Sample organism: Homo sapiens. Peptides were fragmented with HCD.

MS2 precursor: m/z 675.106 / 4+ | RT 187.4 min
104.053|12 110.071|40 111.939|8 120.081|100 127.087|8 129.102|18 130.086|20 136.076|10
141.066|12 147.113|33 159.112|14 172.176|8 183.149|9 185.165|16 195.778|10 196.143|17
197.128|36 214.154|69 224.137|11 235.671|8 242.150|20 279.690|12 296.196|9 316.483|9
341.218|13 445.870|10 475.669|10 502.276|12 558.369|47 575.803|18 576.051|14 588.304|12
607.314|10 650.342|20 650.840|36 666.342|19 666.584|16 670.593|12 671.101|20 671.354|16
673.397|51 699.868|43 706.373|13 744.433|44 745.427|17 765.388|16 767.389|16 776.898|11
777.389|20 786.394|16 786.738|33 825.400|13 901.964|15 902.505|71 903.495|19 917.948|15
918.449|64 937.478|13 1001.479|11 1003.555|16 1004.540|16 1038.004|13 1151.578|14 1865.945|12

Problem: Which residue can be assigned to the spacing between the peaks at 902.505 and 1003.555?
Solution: The gap comes to 101.050. The residue that fits is threonine (T), residue mass 101.048.

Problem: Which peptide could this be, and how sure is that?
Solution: QLVGPESIAHIGDVMFTGTADGRVVK
Confidence: 0.99

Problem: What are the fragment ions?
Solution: 104.053 immonium M | 110.071 immonium H | 120.081 immonium F | 129.102 y1-H2O | 130.086 y1-NH3 | 147.113 y1 | 214.154 a2 | 224.137 b2-H2O | 242.150 b2 | 279.690 y5^2 | 341.218 b3 | 502.276 y10^2 | 558.369 y5 | 575.803 y11^2 | 607.314 b6-NH3 | 650.342 b13-H2O^2 | 670.593 p-H2O^4 | 673.397 y6 | 699.868 b14-H2O^2 | 744.433 y7 | 765.388 b15-H2O^2 | 767.389 y22^3 | 776.898 y15^2 | 786.394 y23^3 | 901.964 y17^2 | 902.505 y9 | 917.948 b18-H2O^2 | 918.449 b18-NH3^2 | 937.478 y18^2 | 1003.555 y10